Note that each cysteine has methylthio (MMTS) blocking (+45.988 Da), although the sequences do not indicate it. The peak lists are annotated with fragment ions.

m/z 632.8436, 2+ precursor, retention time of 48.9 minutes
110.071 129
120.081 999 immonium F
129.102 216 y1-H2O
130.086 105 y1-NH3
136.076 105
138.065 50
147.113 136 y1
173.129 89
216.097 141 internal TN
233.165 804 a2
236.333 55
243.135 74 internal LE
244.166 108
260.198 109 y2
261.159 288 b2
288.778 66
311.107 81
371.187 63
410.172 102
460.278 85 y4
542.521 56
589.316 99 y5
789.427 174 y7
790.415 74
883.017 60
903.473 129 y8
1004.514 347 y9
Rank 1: FLTNSLEAELK
Conf.: confident
Elemental formula: C57H93N13O19; Calculated mass: 1263.6711 Da; Error: +1.2 ppm; Share of listed intensity explained: 78%; Cleavages seen: 7 of 10; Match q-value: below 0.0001; Protein: LOW QUALITY PROTEIN: apolipophorins-like (LOC103505251, A0A3Q0IJI9); Neutral mass: 1263.673 Da

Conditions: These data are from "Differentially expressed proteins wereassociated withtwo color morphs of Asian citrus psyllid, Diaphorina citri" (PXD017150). The sample was sourced from Diaphorina citri. The proteins were cleaved with trypsin. The mass spectrometer was Q Exactive.